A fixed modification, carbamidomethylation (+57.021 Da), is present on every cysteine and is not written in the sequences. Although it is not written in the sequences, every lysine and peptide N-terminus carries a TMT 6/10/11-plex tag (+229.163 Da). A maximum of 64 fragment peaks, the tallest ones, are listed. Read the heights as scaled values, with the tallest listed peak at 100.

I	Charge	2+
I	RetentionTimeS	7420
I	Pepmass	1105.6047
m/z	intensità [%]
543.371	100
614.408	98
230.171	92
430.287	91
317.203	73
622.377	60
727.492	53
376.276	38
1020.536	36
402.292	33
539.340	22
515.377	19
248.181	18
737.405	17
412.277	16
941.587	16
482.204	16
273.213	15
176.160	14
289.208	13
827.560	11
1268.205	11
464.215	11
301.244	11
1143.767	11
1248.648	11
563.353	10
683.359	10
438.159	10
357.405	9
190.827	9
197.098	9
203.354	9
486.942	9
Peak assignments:
mz,ion
376.28,y1+
539.34,y2+
317.20,b1+
430.29,b2+
543.37,b3+
614.41,b4+
727.49,b5+
941.59,b7+
622.38,y3-CH4SO+
737.41,y4-CH4SO+
1020.54,y6-CH4SO+
412.28,b2-H2O+
289.21,a1+
402.29,a2+
515.38,a3+
230.17,cleaved tag
Proposed sequence: SILALVDGQPWDM[+15.9949]YK
Confidence: 75%
Alternatives: SILALVDGQP[+15.9949]WDMYK (10%); SILALVDGQPW[+15.9949]DMYK (10%)
Protein: Large ribosomal subunit protein mL39 (Mrpl39, Q9JKF7) | Species: Mus musculus | Precursor neutral mass: 2209.195 Da

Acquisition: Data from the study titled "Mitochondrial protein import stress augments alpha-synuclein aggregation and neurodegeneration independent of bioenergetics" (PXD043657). Sample source (organism): Mus musculus. Mouse model of Parkinson disease expressing A53T alpha-synuclein was compared with the same model carrying a mild mitochondrial protein import clogger (Ant1 mutant). Detergent-insoluble fractions of spinal cord were analysed by TMT proteomics to find co-aggregating mitochondrial proteins. Recorded for this sample: material: spinal cord, Triton X-100 insoluble fraction; extract: 0.5% Triton X-100 insoluble fraction. The digest was prepared with trypsin. The measurements were made on Orbitrap Fusion Lumos.